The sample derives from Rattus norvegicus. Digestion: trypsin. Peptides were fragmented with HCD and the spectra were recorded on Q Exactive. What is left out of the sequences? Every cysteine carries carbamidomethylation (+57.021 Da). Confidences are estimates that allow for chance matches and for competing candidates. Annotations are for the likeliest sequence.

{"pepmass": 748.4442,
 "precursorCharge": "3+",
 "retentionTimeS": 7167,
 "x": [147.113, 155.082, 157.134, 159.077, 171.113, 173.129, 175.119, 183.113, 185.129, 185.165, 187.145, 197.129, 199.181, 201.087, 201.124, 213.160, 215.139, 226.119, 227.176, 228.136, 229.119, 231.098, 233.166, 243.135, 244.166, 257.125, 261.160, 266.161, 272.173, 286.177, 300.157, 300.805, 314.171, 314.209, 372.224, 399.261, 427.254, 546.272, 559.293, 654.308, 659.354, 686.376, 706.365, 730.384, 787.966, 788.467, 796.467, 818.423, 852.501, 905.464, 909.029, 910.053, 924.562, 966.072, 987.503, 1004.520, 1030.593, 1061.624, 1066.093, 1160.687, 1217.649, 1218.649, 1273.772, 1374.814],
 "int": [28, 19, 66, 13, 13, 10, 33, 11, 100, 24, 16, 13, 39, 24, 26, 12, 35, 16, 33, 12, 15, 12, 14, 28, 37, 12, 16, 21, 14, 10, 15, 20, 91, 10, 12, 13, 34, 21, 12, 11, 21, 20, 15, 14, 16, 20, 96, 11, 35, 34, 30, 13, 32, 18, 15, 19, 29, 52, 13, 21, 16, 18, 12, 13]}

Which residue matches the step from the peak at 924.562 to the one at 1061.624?
The gap is 137.062, which matches histidine (H), residue mass 137.059.

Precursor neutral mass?
Result 2242.311 Da; calc: (m/z − 1.00728) × 3.

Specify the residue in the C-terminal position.
Arginine [R].

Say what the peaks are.
157.134 (a2); 173.129 (int TV-CO); 175.119 (y1); 183.113 (int TV-H2O); 185.129 (b2); 185.165 (int LV-CO); 187.145 (int TL-CO); 197.129 (int PV); 199.181 (int LL-CO); 201.087 (int AE); 201.124 (int TV); 213.160 (int LV); 215.139 (int TL); 226.119 (int QP); 227.176 (int LL); 231.098 (int ET); 243.135 (int EL); 266.161 (int HK); 272.173 (y2); 286.177 (a3); 314.171 (b3); 314.209 (int VTL); 399.261 (a4); 427.254 (b4); 787.966 (y14++); 788.467 (y14++ isotope); 796.467 (y7); 852.501 (y15++); 909.029 (y16++); 924.562 (y8); 1061.624 (y9); 1160.687 (y10); 1273.772 (y11); 1374.814 (y12)

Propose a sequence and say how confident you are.
1) IAELLETVTLVHKPVSLQPR, probability 0.99